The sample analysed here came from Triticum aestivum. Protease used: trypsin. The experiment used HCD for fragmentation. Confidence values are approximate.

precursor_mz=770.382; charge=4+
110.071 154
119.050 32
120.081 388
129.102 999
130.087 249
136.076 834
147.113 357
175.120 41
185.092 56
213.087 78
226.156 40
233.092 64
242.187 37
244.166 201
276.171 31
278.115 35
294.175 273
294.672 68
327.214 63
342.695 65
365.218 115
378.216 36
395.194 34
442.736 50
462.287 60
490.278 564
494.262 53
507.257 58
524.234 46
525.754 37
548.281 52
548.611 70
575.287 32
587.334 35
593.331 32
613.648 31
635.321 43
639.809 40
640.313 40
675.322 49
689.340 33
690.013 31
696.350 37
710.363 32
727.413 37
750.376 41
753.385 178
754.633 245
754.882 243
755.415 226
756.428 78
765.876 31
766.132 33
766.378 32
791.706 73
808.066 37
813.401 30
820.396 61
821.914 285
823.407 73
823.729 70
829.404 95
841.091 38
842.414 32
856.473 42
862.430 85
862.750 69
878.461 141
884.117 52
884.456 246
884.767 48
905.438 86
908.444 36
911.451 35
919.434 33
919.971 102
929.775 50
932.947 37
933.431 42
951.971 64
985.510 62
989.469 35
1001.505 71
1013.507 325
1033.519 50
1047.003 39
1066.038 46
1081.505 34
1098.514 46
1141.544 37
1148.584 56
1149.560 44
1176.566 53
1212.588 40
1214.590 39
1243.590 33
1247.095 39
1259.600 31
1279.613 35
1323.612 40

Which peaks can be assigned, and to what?
y1 +K	147.113
y3 +AF	365.218
y4 +E	494.262
y5 +V	593.331
y13 2+	753.385
y14 2+ +H	821.914
y14 3+	548.281
y15 2+ +I	878.461
y16 2+ +M[Oxidation]	951.971
y17 2+ +Y	1033.519
y17 3+	689.340
b3 +RGI	327.214
b4 +Y	490.278
b5 +P	587.334
b6 2+ +P	342.695
b7 +A	755.415
b7 2+	378.216
b8 +E	884.456
b8 2+	442.736
b9 +E	1013.507
b9 2+	507.257
b10 +Y	1176.566
b11 +M[Oxidation]	1323.612
b20 3+	791.706
b21 2+ +L	1243.590
b21 3+	829.404
b22 3+ +V	862.430
b23 3+ +E	905.438
y1-H2O	129.102
y1-NH3	130.087
y2-H2O	276.171
y14-NH3 2+	813.401
y16-CH4SO 2+	919.971
y17-CH4SO 2+	1001.505
b11-CH4SO	1259.600
a8	856.473
a9	985.510
parent-H2O 4+	765.876
parent-NH3 4+	766.132
PPAE internal	395.194
PPAEE internal	524.234
immonium H	110.071
immonium F	120.081
immonium Y	136.076
y14 3+ M+1	548.611
parent-NH3 4+ M+1	766.378

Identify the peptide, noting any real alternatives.
RGIYPPAEEYM[Oxidation]IHSERPNESLVEAFK, 99%

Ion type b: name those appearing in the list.
b3, b4, b5, b6, b7, b8, b9, b10, b11, b20, b21, b22 and b23.

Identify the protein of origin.
Coatomer subunit beta' (LOC123127274, A0A3B6NPF2), residues 850 to 875 (shared; other genes: 3).

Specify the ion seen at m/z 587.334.
mz=587.334; ion=b5; description=the first 5 residues (RGIYP), charge 1+